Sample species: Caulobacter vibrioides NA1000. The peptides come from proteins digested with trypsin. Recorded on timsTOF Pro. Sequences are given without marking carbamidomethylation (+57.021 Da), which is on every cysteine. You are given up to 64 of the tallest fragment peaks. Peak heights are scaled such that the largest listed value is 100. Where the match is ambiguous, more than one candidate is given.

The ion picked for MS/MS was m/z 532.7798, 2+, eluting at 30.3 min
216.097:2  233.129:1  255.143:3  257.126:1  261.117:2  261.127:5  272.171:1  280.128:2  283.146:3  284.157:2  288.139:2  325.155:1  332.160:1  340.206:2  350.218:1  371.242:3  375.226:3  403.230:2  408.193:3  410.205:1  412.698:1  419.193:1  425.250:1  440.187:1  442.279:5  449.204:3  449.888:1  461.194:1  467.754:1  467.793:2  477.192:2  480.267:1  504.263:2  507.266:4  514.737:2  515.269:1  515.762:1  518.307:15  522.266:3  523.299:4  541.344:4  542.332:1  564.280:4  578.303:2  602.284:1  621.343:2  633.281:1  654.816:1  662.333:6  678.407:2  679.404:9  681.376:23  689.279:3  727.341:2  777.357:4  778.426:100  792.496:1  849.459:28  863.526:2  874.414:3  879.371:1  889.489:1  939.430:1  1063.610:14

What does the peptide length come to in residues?
Number of residues: 9.

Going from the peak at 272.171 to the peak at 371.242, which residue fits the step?
For a gap of 99.071, the match is valine (V), with residue mass 99.068.

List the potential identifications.
SQAPYFVPR (0.99)

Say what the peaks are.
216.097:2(b2)  233.129:1(?)  255.143:3(y2-NH3)  257.126:1(?)  261.117:2(?)  261.127:5(?)  272.171:1(y2)  280.128:2(?)  283.146:3(?)  284.157:2(?)  288.139:2(?)  325.155:1(?)  332.160:1(APY internal)  340.206:2(?)  350.218:1(?)  371.242:3(y3)  375.226:3(?)  403.230:2(?)  408.193:3(PYF internal)  410.205:1(YFV internal)  412.698:1(?)  419.193:1(?)  425.250:1(?)  440.187:1(?)  442.279:5(?)  449.204:3(?)  449.888:1(?)  461.194:1(?)  467.754:1(?)  467.793:2(?)  477.192:2(?)  480.267:1(?)  504.263:2(?)  507.266:4(?)  514.737:2(?)  515.269:1(?)  515.762:1(?)  518.307:15(y4)  522.266:3(?)  523.299:4(?)  541.344:4(?)  542.332:1(?)  564.280:4(?)  578.303:2(?)  602.284:1(?)  621.343:2(?)  633.281:1(?)  654.816:1(?)  662.333:6(?)  678.407:2(?)  679.404:9(?)  681.376:23(y5)  689.279:3(?)  727.341:2(?)  777.357:4(?)  778.426:100(y6)  792.496:1(?)  849.459:28(y7)  863.526:2(?)  874.414:3(?)  879.371:1(?)  889.489:1(?)  939.430:1(?)  1063.610:14(?)
Likely interfering peptide: EAALHVPGIR (2+, m/z 531.81): y4 442.279, b5 522.266, y5 541.344, y6 678.407